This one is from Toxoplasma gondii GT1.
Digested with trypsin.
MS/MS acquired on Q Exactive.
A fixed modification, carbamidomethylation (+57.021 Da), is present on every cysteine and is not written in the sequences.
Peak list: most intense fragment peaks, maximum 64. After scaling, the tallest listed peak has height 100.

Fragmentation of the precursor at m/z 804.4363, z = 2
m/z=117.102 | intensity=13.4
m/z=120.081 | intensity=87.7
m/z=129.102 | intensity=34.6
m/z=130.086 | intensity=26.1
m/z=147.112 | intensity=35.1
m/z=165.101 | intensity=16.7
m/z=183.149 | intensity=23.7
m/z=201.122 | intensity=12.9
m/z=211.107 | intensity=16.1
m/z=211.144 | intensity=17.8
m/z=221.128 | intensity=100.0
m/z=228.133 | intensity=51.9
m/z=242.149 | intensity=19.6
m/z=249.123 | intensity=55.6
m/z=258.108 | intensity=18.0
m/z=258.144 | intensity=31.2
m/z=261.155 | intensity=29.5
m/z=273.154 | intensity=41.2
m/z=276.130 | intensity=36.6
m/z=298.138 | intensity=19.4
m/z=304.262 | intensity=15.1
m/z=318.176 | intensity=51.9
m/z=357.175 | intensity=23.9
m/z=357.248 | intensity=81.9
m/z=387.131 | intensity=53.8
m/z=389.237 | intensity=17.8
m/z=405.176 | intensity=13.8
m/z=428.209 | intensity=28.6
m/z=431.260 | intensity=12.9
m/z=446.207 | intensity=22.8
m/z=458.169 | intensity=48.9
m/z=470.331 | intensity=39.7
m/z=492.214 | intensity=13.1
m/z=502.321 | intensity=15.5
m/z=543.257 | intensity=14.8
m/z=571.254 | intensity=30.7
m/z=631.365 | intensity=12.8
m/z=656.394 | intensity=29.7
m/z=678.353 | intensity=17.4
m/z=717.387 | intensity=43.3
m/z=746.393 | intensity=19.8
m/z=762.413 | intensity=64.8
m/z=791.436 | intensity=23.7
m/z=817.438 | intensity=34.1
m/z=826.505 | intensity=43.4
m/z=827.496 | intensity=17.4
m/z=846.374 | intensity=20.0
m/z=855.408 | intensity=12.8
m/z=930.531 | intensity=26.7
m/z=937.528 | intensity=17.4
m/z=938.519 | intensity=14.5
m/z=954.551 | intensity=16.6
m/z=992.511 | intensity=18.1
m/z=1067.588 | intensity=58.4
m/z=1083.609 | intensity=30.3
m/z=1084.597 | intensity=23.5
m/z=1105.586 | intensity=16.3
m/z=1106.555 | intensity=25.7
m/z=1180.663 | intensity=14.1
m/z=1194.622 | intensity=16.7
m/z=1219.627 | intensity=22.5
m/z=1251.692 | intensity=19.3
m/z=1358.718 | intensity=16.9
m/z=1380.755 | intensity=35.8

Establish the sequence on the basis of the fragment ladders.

Precursor at m/z 804.4363 and 2+, hence neutral mass 1606.858 Da.

Beginning at water plus a proton (19.018), read the y ions from the C-terminus:
y1 147.112: +128.094 = K
y3 389.237: +242.125 = tentatively E + L/I, or K + N, order unknown
y4 502.321: +113.084 = L/I
y5 631.365: +129.044 = E
y6 817.438: +186.073 = W
y7 930.531: +113.093 = L/I
y8 1067.588: +137.057 = H
y9 1180.663: +113.075 = L/I
y10 1251.692: +71.029 = A
The gap from the last y ion to the whole peptide (MH+) is 356.17, which corresponds to an unassigned stretch

b ladder as read from the N-terminus, with a proton (1.007) as the base:
b2 228.133: +227.126 = tentatively A + R, or L/I + N, or Q + V, order unknown
b3 357.175: +129.042 = E
b4 428.209: +71.034 = A
b6 678.353: +250.144 = tentatively H + L/I, order unknown
b7 791.436: +113.083 = L/I
b9 1106.555: +315.119 = tentatively E + W, order unknown
b10 1219.627: +113.072 = L/I
Difference between MH+ less water and the last b ion: 370.23 = an unassigned stretch

Combined: <227.126>EALHLWEL<242.125>K. These steps give only the mass of each gap. Any L could be I.

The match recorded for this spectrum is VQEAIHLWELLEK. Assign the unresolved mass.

The gap of 227.126 is VQ, calculated 227.127.
The gap of 242.125 is LE, calculated 242.127.
Peptide mass: 1606.872 Da (calculated).

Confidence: 0.90
Peak identities: 129.102 (y1-H2O) | 130.086 (y1-NH3) | 147.112 (y1) | 211.107 (b2-NH3) | 228.133 (b2) | 258.144 (y2-H2O) | 357.175 (b3) | 389.237 (y3) | 428.209 (b4) | 502.321 (y4) | 631.365 (y5) | 678.353 (b6) | 746.393 (y12-NH3 2+) | 791.436 (b7) | 817.438 (y6) | 930.531 (y7) | 1067.588 (y8) | 1106.555 (b9) | 1180.663 (y9) | 1219.627 (b10) | 1251.692 (y10) | 1380.755 (y11)